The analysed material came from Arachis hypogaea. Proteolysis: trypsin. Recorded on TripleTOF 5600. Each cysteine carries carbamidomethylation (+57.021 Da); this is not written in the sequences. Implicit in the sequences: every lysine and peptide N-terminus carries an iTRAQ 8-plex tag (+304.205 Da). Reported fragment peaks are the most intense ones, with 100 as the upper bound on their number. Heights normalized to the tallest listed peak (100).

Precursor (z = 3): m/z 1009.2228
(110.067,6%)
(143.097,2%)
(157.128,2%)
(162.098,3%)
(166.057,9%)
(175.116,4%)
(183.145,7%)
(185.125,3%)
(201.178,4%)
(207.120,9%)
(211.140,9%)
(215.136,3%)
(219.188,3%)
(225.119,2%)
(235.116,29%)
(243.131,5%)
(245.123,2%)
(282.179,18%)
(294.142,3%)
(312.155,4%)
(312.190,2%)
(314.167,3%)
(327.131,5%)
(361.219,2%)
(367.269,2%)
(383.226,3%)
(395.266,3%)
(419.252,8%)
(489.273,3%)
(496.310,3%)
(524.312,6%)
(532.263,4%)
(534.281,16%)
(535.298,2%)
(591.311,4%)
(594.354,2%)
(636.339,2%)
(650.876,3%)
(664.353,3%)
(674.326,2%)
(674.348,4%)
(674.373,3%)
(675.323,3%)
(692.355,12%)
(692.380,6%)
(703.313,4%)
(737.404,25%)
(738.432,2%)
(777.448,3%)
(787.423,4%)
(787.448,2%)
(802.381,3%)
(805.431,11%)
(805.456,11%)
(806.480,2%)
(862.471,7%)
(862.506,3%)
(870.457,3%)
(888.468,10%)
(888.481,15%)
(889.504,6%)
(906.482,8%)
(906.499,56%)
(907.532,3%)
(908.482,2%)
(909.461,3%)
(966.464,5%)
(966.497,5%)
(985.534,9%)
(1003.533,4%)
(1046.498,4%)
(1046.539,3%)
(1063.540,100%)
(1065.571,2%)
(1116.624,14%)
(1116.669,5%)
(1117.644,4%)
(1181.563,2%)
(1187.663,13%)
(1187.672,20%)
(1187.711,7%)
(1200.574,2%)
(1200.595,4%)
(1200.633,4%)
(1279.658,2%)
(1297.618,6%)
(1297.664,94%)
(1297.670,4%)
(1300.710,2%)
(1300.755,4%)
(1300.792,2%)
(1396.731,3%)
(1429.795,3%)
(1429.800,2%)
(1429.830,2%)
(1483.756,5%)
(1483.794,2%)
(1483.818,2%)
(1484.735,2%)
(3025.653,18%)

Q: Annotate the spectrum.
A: 175.116 -> y1, 361.219 -> y3, 489.273 -> y5, 636.339 -> y6, 737.404 -> y7, 966.464 -> y10, 532.263 -> y11^2+, 1200.574 -> y12, 1297.618 -> y13, 1483.756 -> y15, 419.252 -> b1, 534.281 -> b2, 591.311 -> b3, 692.355 -> b4, 805.431 -> b5, 906.482 -> b6, 1003.533 -> b7, 1116.624 -> b8, 1187.663 -> b9, 1300.755 -> b10, 1429.795 -> b11, 1297.670 -> b23^2+, 245.123 -> y2-NH3, 1046.498 -> y11-NH3, 674.348 -> b4-H2O, 675.323 -> b4-NH3, 787.423 -> b5-H2O, 888.468 -> b6-H2O, 985.534 -> b7-H2O, 664.353 -> a4, 282.179 -> int(PLA), 312.190 -> int(LTP), 327.131 -> int(PGGD), 383.226 -> int(TPLA), 395.266 -> int(PLAI)

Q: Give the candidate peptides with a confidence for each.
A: NDGTLTPLAIELSVPHPGGDTFGAVSR
Posterior probability: 99%

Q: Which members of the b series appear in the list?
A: b1, b2, b3, b4, b5, b6, b7, b8, b9, b10, b11 and b23.

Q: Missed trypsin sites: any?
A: No site was missed.

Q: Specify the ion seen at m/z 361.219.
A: The signal at m/z 361.219 is annotated y3: the last 3 residues (VSR), charge 1+.